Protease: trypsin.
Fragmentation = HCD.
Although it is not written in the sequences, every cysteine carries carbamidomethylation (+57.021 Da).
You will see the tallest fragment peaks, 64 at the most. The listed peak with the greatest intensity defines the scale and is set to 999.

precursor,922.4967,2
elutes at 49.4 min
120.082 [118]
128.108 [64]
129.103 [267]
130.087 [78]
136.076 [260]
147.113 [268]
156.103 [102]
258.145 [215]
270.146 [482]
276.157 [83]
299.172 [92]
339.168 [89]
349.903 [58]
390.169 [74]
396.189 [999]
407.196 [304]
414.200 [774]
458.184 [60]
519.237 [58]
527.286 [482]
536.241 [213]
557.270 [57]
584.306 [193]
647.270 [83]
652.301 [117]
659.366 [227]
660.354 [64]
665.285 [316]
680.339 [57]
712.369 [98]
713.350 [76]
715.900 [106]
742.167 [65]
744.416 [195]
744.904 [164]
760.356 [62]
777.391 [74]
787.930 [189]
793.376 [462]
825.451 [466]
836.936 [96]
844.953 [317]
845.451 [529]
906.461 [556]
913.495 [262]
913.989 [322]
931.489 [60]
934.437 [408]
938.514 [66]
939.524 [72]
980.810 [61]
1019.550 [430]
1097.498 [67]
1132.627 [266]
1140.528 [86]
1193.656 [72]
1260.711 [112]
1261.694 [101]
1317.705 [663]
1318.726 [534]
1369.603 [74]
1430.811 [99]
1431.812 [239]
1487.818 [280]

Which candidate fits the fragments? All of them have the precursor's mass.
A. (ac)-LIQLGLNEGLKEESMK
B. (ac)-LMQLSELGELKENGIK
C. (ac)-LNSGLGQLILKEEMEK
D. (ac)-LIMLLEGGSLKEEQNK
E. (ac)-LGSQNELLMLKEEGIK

C, i.e. (ac)-LNSGLGQLILKEEMEK. Matched ions (b and y): 3 for A, 3 for B, 25 for C, 3 for D and 3 for E.

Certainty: 0.99
Peak labels:
m/z 128.108: a1
m/z 129.103: y1-H2O
m/z 130.087: y1-NH3
m/z 147.113: y1
m/z 156.103: b1
m/z 258.145: y2-H2O
m/z 270.146: b2
m/z 276.157: y2
m/z 299.172: int(LGQ)
m/z 339.168: b3-H2O
m/z 390.169: y3-NH3
m/z 396.189: b4-H2O
m/z 407.196: y3
m/z 414.200: b4
m/z 527.286: b5
m/z 536.241: y4
m/z 584.306: b6
m/z 647.270: y5-H2O
m/z 659.366: y11++
m/z 665.285: y5
m/z 712.369: b7
m/z 715.900: y12++
m/z 744.416: y13++
m/z 787.930: y14++
m/z 793.376: y6
m/z 825.451: b8
m/z 844.953: y15++
m/z 845.451: y15++ 13C
m/z 906.461: y7
m/z 913.495: prec-H2O++
m/z 913.989: prec-NH3++
m/z 1019.550: y8
m/z 1132.627: y9
m/z 1260.711: y10
m/z 1317.705: y11
m/z 1430.811: y12
m/z 1487.818: y13